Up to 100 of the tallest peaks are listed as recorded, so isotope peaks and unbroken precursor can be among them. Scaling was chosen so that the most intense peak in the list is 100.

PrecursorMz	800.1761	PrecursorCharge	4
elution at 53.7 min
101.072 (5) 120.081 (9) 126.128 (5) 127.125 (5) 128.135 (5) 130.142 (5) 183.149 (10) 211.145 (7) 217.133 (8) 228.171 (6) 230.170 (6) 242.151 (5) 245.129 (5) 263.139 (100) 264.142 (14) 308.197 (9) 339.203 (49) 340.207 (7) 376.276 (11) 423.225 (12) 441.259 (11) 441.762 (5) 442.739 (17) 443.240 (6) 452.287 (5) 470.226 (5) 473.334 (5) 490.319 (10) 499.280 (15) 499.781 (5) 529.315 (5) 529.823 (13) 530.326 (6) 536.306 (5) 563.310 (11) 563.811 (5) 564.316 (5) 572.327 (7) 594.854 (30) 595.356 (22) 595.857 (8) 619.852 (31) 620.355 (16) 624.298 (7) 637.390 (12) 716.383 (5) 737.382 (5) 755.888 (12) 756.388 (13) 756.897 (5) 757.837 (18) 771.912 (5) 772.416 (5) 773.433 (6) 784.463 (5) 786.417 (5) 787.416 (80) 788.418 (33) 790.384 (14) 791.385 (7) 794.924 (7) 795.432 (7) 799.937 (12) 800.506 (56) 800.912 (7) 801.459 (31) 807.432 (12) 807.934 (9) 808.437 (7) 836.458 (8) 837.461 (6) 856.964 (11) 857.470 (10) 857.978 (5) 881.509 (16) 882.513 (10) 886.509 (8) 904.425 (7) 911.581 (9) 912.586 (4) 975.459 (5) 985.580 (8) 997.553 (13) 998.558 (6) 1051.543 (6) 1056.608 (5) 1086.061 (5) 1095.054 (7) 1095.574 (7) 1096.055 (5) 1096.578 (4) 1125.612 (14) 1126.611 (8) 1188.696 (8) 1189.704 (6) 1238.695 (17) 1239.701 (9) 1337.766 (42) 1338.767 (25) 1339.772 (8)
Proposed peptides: {"[+229.1629]-EAIETIVAAM[+15.9949]SNLVPPVELANPENQFR": "90%"}
Modifications: a TMT 6/10/11-plex tag on the N-terminus and oxidation on M10
Formula: C138[13C]4H230N35[15N]O45S
Error: +3.5 ppm
Explained intensity: 10%
Neutral mass: 3196.675 Da
Order not shown by the fragments: E1-T5, A9-V14, P15-L19, P22-R27
Fragment ions: 790.384 y6, 904.425 y7, 975.459 y8, 755.888 y13++, 773.433 b5, 886.509 b6, 985.580 b7, 1056.608 b8, 101.072 Imm-Q, 120.081 Imm-F, 230.170 cleaved tag, 126.128 tag reporter, 127.125 tag reporter, 128.135 tag reporter, 130.142 tag reporter, 756.388 y13++ isotope, 791.385 y6 isotope

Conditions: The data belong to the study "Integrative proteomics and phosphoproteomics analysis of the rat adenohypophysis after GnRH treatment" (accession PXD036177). Species: Rattus norvegicus. The sample: material: adenohypophysis; multiplexed conditions: negative control and GnRH (gonadorelin) treated. Enzyme: trypsin. Fragmentation was carried out by HCD, with Q Exactive HF as the instrument.